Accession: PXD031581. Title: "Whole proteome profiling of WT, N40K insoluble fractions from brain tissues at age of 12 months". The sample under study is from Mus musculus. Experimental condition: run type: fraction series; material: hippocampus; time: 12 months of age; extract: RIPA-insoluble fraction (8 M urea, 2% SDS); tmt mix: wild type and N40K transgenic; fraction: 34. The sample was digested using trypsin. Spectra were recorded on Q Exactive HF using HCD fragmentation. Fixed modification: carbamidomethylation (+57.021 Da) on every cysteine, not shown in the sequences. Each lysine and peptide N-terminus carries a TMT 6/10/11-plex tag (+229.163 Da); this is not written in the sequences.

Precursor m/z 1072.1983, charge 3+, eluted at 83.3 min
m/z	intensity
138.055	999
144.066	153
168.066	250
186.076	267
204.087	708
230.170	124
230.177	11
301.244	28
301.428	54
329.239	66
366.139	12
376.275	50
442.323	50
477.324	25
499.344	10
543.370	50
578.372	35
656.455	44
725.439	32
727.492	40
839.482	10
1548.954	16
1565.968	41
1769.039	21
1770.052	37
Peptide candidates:
  VLTLANFTTK with an N-glycan of about 1648 Da, composition not settled, taking the precursor as the M+1 isotope peak | 0.90
Peak identities: 138.055 is HexNAc fragment oxonium, 144.066 is HexNAc fragment oxonium, 168.066 is HexNAc-2H2O oxonium, 186.076 is HexNAc-H2O oxonium, 204.087 is HexNAc oxonium, 230.170 is tag ion, 301.244 is a1, 329.239 is b1, 366.139 is HexHexNAc oxonium, 376.275 is y1, 442.323 is b2, 477.324 is y2, 543.370 is b3, 578.372 is y3, 656.455 is b4, 725.439 is y4, 727.492 is b5, 839.482 is y5, 1565.968 is Y0, 1769.039 is Y1, 1770.052 is Y1 isotope